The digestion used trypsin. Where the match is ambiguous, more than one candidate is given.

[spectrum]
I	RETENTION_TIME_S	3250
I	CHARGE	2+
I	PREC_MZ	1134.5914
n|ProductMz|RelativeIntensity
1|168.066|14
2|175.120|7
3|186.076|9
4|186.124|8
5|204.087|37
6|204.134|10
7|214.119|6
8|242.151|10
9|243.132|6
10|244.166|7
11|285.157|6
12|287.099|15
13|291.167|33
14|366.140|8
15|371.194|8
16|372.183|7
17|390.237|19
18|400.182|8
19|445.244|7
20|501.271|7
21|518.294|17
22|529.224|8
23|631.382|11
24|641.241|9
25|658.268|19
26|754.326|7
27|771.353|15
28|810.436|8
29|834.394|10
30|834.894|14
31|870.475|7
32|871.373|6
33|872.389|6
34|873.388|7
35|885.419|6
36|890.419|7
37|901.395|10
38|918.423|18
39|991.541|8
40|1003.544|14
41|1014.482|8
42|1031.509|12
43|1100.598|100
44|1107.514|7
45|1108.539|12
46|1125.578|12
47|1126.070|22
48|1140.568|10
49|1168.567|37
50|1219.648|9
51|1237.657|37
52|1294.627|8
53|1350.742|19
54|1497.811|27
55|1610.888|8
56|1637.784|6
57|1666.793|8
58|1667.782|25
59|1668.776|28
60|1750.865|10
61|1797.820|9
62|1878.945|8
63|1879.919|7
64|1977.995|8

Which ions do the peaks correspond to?
204.13 is y2+, 291.17 is y3+, 390.24 is y4+, 518.29 is y5+, 631.38 is y6+, 1003.54 is y10+, 1100.60 is y11+, 1237.66 is y12+, 1350.74 is y13+, 1497.81 is y14+, 1610.89 is y15+, 870.48 is y16++, 991.54 is y18++, 287.10 is b3+, 400.18 is b4+, 529.22 is b5+, 658.27 is b6+, 771.35 is b7+, 918.42 is b8+, 1031.51 is b9+, 1168.57 is b10+, 1637.78 is b15+, 1750.87 is b16+, 1978.00 is b18+, 186.12 is y2-H2O+, 501.27 is y5-NH3+, 1219.65 is y12-H2O+, 641.24 is b6-NH3+, 754.33 is b7-NH3+, 901.40 is b8-NH3+, 1014.48 is b9-NH3+, 1140.57 is a10+, 1125.58 is precursor-H2O++, 1126.07 is precursor-NH3++, 242.15 is internal-IQ, 243.13 is internal-LE

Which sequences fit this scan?
NGDLEEIFLHPGESVIQVSGK - highly likely

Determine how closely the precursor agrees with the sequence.
A theoretical m/z of 1134.5790 puts the error at +11.0 ppm.

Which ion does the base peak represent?
What appears at m/z 1100.598 is y11+, namely the last 11 residues (PGESVIQVSGK), charge 1+.

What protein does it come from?
Zymogen granule membrane protein 16 (ZG16, O60844, Homo sapiens), residues 80 to 100.